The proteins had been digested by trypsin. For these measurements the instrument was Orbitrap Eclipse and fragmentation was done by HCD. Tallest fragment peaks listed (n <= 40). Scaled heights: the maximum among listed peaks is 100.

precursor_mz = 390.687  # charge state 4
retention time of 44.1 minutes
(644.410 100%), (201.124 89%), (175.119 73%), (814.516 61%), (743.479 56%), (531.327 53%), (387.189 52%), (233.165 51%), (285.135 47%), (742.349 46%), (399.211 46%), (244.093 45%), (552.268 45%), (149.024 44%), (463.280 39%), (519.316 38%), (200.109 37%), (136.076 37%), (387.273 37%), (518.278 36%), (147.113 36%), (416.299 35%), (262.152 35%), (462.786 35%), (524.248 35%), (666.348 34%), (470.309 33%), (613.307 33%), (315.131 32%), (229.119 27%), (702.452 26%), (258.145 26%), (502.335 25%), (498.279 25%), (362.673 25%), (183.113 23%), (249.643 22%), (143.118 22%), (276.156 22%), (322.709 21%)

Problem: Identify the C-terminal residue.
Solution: Arginine (R)

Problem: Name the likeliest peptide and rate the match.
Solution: TFHFDAVEDVHSR, 99%

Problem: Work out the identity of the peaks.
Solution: {"175.12": "y1", "200.11": "y3²⁺", "249.64": "y4²⁺", "262.15": "y2", "362.67": "y6-H2O²⁺", "399.21": "y3", "498.28": "y4", "613.31": "y5", "742.35": "y6"}

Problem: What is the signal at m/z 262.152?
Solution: m/z 262.152 = y2; the last 2 residues (SR), charge 1+.

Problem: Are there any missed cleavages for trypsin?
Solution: No.

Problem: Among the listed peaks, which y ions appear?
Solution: y1, y2, y3, y4, y5 and y6.

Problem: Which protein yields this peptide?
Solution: Leukocyte elastase inhibitor (Serpinb1, G3GWX6), residues 57 to 69.